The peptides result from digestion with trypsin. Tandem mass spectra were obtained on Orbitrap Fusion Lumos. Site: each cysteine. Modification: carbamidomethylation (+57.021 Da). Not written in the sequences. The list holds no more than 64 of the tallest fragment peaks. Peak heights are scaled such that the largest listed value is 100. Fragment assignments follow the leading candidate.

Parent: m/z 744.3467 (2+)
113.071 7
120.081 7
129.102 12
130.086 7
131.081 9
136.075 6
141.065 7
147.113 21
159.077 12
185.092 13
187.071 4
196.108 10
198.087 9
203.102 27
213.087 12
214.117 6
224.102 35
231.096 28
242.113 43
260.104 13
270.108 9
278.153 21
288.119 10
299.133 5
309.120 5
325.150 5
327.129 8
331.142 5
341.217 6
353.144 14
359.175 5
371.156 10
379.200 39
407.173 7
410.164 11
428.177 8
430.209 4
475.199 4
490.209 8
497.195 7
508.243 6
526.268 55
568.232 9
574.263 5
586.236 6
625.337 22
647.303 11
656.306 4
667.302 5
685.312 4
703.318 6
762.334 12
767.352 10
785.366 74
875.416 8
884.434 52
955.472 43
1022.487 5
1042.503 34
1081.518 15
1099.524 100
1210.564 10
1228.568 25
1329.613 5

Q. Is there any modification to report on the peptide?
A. No.

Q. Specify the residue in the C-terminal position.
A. That is lysine (K).

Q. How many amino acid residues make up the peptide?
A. Residue count: 14.

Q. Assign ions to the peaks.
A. y1 +K (147.113), y2 +M (278.153), y3 +T (379.200), y4 +F (526.268), y5 +V (625.337), y6 +C (785.366), y7 +V (884.434), y8 +A (955.472), y9 +S (1042.503), y10 +G (1099.524), y11 +E (1228.568), y12 +T (1329.613), b2 +GT (159.077), b8 (703.318), y1-H2O (129.102), y1-NH3 (130.086), y6-H2O (767.352), y10-H2O (1081.518), y12-H2O++ (656.306), b2-H2O (141.065), b3-H2O (242.113), b4-H2O (371.156), b5-H2O (428.177), b8-H2O (685.312), a2 (131.081), internal-TT-H2O (185.092), internal-EG (187.071), internal-TT (203.102), internal-TE-H2O (213.087), internal-TE (231.096), internal-VC (260.104), internal-TEG-H2O (270.108), internal-TEG (288.119), internal-AVC (331.142), internal-VCV (359.175), internal-CVF (407.173), internal-AVCV (430.209), immonium F (120.081)

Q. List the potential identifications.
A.
- GTTEGSAVCVFTMK | 0.99